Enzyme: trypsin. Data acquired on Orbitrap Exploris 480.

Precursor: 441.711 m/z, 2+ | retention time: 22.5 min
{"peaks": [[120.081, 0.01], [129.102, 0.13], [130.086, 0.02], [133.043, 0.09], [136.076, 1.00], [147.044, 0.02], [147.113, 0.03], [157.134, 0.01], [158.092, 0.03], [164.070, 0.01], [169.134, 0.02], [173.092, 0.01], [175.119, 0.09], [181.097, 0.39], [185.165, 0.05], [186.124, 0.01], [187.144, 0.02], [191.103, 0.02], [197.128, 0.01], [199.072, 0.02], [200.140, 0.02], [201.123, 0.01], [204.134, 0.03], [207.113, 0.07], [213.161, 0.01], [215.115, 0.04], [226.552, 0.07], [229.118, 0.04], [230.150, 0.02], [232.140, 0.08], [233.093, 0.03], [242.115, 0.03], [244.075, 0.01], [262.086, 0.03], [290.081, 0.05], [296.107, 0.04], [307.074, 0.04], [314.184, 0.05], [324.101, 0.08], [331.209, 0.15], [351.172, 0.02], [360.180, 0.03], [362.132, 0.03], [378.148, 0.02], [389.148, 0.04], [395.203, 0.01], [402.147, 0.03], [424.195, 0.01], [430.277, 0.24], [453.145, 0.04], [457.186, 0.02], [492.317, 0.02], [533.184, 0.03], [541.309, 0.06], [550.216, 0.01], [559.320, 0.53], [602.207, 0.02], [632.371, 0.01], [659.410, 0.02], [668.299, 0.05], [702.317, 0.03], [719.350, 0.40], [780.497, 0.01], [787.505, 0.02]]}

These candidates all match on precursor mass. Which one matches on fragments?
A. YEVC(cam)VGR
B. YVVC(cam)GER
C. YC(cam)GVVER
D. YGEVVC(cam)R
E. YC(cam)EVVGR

E fits best. Per candidate, the matched b and y ions number 5 for A, 3 for B, 5 for C, 3 for D and 9 for E.

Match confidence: high
Matched peaks:
imm. C(cam) 133.043
imm. Y 136.076
y1-NH3+ 158.092
y1+ 175.119
internal EV-CO 201.123
y2-NH3+ 215.115
internal EV 229.118
y2+ 232.140
internal C(cam)E-CO 262.086
internal C(cam)E 290.081
a2+ 296.107
y3-NH3+ 314.184
b2+ 324.101
y3+ 331.209
y6-H2O++ 351.172
y6++ 360.180
internal C(cam)EV 389.148
y4+ 430.277
b3+ 453.145
y5-H2O+ 541.309
y5+ 559.320
y6-NH3+ 702.317
y6+ 719.350